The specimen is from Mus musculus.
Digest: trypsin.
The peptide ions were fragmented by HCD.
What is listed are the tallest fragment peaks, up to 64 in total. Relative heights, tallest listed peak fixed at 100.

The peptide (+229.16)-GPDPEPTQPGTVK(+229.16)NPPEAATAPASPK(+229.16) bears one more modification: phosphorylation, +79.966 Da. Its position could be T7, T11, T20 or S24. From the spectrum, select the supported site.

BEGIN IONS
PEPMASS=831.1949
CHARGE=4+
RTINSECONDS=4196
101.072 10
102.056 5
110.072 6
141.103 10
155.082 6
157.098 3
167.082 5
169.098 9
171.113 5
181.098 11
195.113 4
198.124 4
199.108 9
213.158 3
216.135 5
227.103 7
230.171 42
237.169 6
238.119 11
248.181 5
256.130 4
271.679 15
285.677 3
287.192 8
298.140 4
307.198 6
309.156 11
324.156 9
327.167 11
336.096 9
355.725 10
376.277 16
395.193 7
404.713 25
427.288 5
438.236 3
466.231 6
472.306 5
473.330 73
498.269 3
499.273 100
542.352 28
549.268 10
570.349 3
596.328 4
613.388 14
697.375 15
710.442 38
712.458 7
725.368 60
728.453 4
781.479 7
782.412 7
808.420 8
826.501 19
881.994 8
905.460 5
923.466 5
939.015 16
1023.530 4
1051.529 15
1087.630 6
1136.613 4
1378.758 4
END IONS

S24 carries the modification: (+229.16)-GPDPEPTQPGTVK(+229.16)NPPEAATAPAS(+79.97)PK(+229.16). Fits S24, not T20: y5++ at 404.713 and y5 at 808.420. It is S24, and not T11, that fits y5++ at 404.713, b13++ at 881.994 and b14++ at 939.015. The ion evidence from y5++ at 404.713, b14++ at 939.015 and b8 at 1051.529 matches a modified S24 and not a modification on T7.

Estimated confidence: 99%
Annotated peaks:
- immonium Q, 101.07
- immonium E, 102.06
- internal-AP-CO, 141.10
- internal-PG, 155.08
- internal-AP, 169.10
- internal-PT-CO, 171.11
- internal-PT-H2O, 181.10
- internal-PP, 195.11
- internal-PT, 199.11
- internal-PE, 227.10
- intact tag, 230.17
- y2++, 237.17
- internal-PGT-H2O, 238.12
- internal-PGT, 256.13
- y3-H3PO4++, 271.68
- b1, 287.19
- internal-PEA, 298.14
- y4-H3PO4++, 307.20
- internal-NPP, 309.16
- internal-PEP, 324.16
- internal-PTQ, 327.17
- internal-PAS(+79.97), 336.10
- y5-H3PO4++, 355.73
- y1, 376.28
- internal-PPEA, 395.19
- y5++, 404.71
- internal-PPEAA, 466.23
- internal-K(+229.16)N, 472.31
- y2, 473.33
- b3, 499.27
- y3-H3PO4, 542.35
- b4, 596.33
- y4-H3PO4, 613.39
- a5, 697.38
- y5-H3PO4, 710.44
- internal-PGTVK(+229.16), 712.46
- b5, 725.37
- y6-H3PO4, 781.48
- y5, 808.42
- internal-PGTVK(+229.16)N, 826.50
- b13++, 881.99
- b7-H2O, 905.46
- b7, 923.47
- b14++, 939.02
- a8, 1023.53
- b8, 1051.53